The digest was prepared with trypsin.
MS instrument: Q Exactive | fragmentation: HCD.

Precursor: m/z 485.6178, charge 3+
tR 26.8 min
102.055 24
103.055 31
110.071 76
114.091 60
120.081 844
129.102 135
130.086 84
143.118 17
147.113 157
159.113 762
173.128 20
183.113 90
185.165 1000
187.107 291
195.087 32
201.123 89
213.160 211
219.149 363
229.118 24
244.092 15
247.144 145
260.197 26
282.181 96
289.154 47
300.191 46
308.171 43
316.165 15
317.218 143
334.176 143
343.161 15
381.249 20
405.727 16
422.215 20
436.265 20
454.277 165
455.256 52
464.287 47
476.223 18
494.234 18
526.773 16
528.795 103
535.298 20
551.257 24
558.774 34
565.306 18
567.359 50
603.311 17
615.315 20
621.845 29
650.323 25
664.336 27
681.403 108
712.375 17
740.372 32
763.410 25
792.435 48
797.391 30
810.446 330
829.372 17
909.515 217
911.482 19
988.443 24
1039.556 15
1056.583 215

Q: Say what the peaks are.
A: 102.06: immonium E; 110.07: immonium H; 120.08: immonium F; 129.10: y_1-H2O; 130.09: y_1-NH3; 147.11: y_1; 159.11: y_3++; 173.13: IS-CO internal; 183.11: IS-H2O internal; 185.17: a_2; 187.11: SV internal; 195.09: HG internal; 201.12: IS internal; 213.16: b_2; 219.15: VF-CO internal; 229.12: VE internal; 244.09: EN internal; 247.14: VF internal; 260.20: y_2; 282.18: b_3-H2O; 300.19: b_3; 308.17: LHG internal; 316.17: SVF-H2O internal; 317.22: y_3; 334.18: SVF internal; 343.16: VEN internal; 381.25: b_4-H2O; 405.73: y_7++; 422.22: NLHG internal; 436.27: y_4-H2O; 454.28: y_4; 455.26: y_8++; 494.23: ENLH internal; 528.80: y_9++; 567.36: y_5; 621.85: y_11++; 681.40: y_6; 792.44: y_7-H2O; 810.45: y_7; 909.52: y_8; 1039.56: y_9-NH3; 1056.58: y_9

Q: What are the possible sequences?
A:
- VISVFVENLHGIK (high, 99%)

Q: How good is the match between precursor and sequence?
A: Since the calculated m/z is 485.6170, the error works out to +1.6 ppm.